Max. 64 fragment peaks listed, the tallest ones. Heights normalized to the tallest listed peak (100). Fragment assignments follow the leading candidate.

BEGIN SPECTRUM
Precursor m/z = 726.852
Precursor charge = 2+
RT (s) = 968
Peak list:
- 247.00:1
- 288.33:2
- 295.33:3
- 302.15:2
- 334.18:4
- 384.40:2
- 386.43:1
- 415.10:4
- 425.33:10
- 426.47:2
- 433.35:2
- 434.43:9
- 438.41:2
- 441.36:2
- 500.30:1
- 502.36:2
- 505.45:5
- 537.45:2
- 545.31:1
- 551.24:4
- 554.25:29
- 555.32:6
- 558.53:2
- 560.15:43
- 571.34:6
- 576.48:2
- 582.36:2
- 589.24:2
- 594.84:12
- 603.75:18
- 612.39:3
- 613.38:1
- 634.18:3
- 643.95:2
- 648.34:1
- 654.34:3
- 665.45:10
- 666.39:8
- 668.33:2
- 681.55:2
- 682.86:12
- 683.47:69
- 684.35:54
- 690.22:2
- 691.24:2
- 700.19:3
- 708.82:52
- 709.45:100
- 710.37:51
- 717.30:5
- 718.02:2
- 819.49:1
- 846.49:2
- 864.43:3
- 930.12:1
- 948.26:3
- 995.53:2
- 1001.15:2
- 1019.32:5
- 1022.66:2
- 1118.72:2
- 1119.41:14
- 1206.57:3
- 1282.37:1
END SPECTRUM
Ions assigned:
434.43 → y4
505.45 → y5 +A
634.18 → y6 +E
864.43 → y8 +ET
1119.41 → y11 +PSA
560.15 → y11^2
1206.57 → y12 +S
603.75 → y12^2
334.18 → b3 +DMS
589.24 → b6 +PSA
948.26 → b9 +ETE
1019.32 → b10 +A
717.30 → y7-H2O
846.49 → y8-H2O
551.24 → y11-H2O^2
594.84 → y12-H2O^2
571.34 → b6-H2O
700.19 → b7-H2O
690.22 → a7
Peptide call: DMSPSAETEAPLAK[Label:13C(6)]
Chance of being right: 99%
Formula: C54[13C]6H99N15O24S | Calculated mass: 1451.6909 Da | Intensity explained: 24% | Backbone bonds with an ion: 6 of 13 | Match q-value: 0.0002 | From protein: Microtubule-associated protein 4 (Map4, P27546) | Location: 515-528 | Observed mass: 1451.689 Da | Order not fixed by the main ion series: D1-M2, P4-A6, E7-T8, P11-K14

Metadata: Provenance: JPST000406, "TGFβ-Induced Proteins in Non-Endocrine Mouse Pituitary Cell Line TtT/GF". Species: Mus musculus. Conditions of this sample: strain: TtT/GF; material: cultured cells; silac mix: vehicle (light) and TGFβ (heavy); fraction: fraction 1. The protease here was trypsin. Measured on LTQ Orbitrap. Fragment masses are of low resolution, good to about 0.5 m/z.